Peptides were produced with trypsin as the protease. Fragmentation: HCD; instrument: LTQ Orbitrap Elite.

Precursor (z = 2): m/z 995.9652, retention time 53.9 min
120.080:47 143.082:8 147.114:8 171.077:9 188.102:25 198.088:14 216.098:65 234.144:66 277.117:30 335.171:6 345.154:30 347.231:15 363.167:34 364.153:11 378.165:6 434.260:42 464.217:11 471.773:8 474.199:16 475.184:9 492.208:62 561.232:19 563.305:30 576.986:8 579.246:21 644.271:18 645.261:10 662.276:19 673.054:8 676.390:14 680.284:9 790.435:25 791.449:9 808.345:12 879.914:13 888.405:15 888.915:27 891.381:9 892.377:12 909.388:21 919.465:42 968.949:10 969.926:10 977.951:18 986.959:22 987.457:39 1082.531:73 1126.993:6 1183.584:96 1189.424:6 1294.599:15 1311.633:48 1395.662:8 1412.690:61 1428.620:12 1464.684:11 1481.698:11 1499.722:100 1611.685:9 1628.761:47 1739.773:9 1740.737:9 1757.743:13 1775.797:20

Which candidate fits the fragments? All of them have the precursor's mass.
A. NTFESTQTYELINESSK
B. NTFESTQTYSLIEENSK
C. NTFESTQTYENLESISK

C, which is NTFESTQTYENLESISK.

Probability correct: 0.99
Fragment matches: 147.114 [y1]; 234.144 [y2]; 347.231 [y3]; 434.260 [y4]; 563.305 [y5]; 676.390 [y6]; 790.435 [y7]; 919.465 [y8]; 1082.531 [y9]; 1183.584 [y10]; 1311.633 [y11]; 1412.690 [y12]; 1499.722 [y13]; 1628.761 [y14]; 888.405 [y15(2+)]; 216.098 [b2]; 363.167 [b3]; 492.208 [b4]; 579.246 [b5]; 680.284 [b6]; 808.345 [b7]; 909.388 [b8]; 1428.620 [b12]; 1294.599 [y11-17]; 1395.662 [y12-17]; 1481.698 [y13-18]; 879.914 [y15-17(2+)]; 198.088 [b2-18]; 345.154 [b3-18]; 474.199 [b4-18]; 475.184 [b4-17]; 561.232 [b5-18]; 662.276 [b6-18]; 891.381 [b8-18]; 892.377 [b8-17]; 1739.773 [b15-18]; 1740.737 [b15-17]; 188.102 [a2]; 335.171 [a3]; 464.217 [a4]; 986.959 [precursor-18(2+)]; 987.457 [precursor-17(2+)]; 277.117 [internal FE]; 378.165 [internal TFE]; 120.080 [imm. F]; 888.915 [y15(2+) M+1]